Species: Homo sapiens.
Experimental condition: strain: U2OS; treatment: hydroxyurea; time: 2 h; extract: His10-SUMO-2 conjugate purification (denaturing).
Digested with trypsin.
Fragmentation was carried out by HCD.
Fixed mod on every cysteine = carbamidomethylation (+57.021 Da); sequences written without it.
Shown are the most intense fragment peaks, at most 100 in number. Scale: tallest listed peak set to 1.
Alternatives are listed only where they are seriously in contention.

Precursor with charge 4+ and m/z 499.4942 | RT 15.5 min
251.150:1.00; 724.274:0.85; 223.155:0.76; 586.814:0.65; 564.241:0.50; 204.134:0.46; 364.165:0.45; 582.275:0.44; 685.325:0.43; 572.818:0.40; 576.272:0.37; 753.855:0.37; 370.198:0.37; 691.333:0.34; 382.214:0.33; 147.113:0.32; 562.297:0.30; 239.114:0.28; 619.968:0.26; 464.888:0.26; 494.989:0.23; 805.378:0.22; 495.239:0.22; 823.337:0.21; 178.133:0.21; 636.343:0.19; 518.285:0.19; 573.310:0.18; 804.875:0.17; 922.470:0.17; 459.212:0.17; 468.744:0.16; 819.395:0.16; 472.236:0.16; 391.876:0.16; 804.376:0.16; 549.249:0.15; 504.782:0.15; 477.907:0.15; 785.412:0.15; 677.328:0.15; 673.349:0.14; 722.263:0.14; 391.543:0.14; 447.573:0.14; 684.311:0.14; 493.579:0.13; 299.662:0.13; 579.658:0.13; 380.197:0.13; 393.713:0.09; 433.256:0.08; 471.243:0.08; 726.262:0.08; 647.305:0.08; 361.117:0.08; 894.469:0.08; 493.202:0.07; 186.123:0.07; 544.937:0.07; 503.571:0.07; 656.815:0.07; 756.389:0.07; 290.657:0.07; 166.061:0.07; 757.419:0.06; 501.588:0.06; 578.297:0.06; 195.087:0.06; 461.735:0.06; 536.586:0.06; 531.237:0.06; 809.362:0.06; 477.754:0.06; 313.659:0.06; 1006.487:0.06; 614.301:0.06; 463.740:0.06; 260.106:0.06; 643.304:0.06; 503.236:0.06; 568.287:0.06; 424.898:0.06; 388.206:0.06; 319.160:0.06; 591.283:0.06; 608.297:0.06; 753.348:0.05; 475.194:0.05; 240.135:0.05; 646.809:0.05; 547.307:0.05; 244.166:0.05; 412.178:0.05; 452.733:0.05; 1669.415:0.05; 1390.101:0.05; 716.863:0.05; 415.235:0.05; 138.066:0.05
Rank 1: HLHTHGPRVHVCAECGK - very high, 99%
Mods: only the fixed ones
Calculated mass: 1993.9476 Da
Matched intensity: 60%
Backbone bonds with an ion: 16 of 16
Source protein: Transcriptional repressor protein YY1 (YY1, P25490)
Observed mass: 1993.948 Da
Residues the ladder does not order: none
Assignments:
b2	251.150
y6	724.274
a2	223.155
b10 2+	586.814
y5	564.241
y2	204.134
y3	364.165
y15 3+	582.275
y12 2+	685.325
y13 2+	753.855
b3-H2O	370.198
y1	147.113
HT internal	239.114
y16 3+	619.968
precursor-H2O 4+	494.989
y14 2+ 13C2	805.378
precursor-NH3 4+	495.239
y7	823.337
b11 2+	636.343
b9 2+	518.285
y14 2+ 13C	804.875
b8 2+	468.744
b10 3+ 13C	391.876
y14 2+	804.376
b12 3+	477.907
b10 3+	391.543
b4-H2O	471.243
CAE internal	361.117
y4	493.202
y2-H2O	186.123
y11 2+	656.815
b13 3+	501.588
b10-NH3 2+	578.297
HG internal	195.087
y14 3+	536.586
b5 2+	313.659
VC internal	260.106
b3	388.206
y10 2+	608.297
y4-H2O	475.194
y7 2+	412.178